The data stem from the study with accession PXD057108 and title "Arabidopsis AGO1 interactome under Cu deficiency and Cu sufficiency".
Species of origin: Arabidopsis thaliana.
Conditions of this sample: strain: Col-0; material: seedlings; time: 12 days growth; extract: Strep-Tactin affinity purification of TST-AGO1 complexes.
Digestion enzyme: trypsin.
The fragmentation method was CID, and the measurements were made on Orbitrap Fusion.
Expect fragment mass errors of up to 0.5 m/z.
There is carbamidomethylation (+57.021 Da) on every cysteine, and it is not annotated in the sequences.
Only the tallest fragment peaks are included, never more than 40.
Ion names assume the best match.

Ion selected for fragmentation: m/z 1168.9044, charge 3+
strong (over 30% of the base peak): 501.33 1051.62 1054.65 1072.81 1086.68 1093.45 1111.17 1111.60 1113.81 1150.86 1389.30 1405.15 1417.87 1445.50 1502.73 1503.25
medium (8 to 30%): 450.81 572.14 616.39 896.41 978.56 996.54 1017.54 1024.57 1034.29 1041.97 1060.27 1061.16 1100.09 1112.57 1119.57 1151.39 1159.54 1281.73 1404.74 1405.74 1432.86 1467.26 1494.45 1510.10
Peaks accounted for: 1502.73 = b28++, 1417.87 = b26++, 501.33 = y4+, 1445.50 = y26++, 1467.26 = b27++, 1404.74 = y12+, 1159.54 = y21++ or a11+, 572.14 = y5+, 616.39 = b6+, 1510.10 = y27++
Candidates, best first: {"TGAEKEISQNEKELGEASAKPSEQEYVAPEQK": "low"}